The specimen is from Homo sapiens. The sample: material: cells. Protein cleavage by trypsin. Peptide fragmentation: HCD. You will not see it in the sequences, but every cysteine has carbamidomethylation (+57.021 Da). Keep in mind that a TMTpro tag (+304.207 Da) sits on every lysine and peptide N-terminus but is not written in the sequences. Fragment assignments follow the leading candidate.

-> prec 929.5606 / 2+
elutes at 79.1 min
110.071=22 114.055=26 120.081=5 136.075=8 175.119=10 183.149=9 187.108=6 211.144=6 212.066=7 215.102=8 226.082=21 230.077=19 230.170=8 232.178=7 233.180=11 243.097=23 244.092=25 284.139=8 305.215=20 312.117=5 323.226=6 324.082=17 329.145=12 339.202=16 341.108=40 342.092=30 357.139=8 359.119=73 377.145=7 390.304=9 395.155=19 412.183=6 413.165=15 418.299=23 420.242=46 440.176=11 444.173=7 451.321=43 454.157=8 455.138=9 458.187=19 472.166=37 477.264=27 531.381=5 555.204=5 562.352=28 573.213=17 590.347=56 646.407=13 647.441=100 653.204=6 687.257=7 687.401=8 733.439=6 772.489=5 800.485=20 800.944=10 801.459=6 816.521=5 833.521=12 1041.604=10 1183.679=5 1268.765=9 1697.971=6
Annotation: {"305.215": "intact tag", "339.202": "int PIQ", "420.242": "b1", "451.321": "y1", "477.264": "b2", "562.352": "a3", "590.347": "b3", "647.441": "y3", "687.401": "b4", "772.489": "a5", "800.485": "b5", "833.521": "y4", "1041.604": "y6-NH3", "1268.765": "y8"}
ID: N[+0.9840]GIPIQPWPVK
Probability correct: 99%
Mods: deamidation on N1; Calculated monoisotopic mass: 1857.1010 Da; Matched intensity: 37%; Backbone bonds with an ion: 8 of 10; Source protein: 2'-5'-oligoadenylate synthase 3 (OAS3, Q9Y6K5); Protein's organism: Homo sapiens; Residues whose order the peaks leave open: Q6-P7, P9-V10